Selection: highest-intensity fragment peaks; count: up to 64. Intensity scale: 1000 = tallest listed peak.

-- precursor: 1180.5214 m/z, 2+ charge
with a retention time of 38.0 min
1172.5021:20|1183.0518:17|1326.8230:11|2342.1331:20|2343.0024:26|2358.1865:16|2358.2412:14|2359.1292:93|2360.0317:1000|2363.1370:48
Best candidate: HDLEQYC[Carbamidomethyl]LNGFTGTYNGQDK
Probability correct: 60%
Neutral mass: 2359.028 Da
Assigned peaks:
  2360.0317 parent

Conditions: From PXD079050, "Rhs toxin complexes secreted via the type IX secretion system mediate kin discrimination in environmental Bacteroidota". The sample under study is from Chryseobacterium nematophagum. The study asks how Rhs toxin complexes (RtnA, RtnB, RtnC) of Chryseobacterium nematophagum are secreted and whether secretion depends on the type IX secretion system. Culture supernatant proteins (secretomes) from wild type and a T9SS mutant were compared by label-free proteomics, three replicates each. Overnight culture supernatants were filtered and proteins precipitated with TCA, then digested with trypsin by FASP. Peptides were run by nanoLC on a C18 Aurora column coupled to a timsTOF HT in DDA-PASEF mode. Conditions of this sample: material: culture supernatant (secreted proteins); time: overnight culture; extract: TCA precipitation. Enzyme: trypsin. Which instrument? timsTOF HT.